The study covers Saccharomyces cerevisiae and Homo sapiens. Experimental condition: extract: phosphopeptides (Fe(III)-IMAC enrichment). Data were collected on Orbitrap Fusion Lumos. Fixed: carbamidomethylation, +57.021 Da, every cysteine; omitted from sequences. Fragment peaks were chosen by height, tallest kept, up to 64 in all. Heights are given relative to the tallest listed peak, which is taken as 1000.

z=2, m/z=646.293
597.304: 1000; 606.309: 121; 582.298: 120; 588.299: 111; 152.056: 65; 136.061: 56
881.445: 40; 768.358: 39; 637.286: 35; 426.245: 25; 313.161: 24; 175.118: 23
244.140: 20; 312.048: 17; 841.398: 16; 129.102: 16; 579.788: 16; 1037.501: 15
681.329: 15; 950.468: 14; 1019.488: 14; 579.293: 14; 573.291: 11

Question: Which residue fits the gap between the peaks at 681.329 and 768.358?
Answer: They sit 87.029 apart, and that matches serine (S) (residue mass 87.032).

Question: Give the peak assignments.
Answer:
ion	m/z
y(1) +R	175.118
y(6)	681.329
y(7) +S	768.358
y(8) +I	881.445
b(2) +RS	244.140
y(9)-H3PO4	950.468
y(10)-H3PO4	1037.501
b(3)-H3PO4	313.161
b(4)-H3PO4	426.245
b(10)-H3PO4	1019.488
precursor-H3PO4^2	597.304
precursor-H2O^2	637.286

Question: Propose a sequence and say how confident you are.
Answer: RSS[Phospho]ISFGSSQR [high, 95%]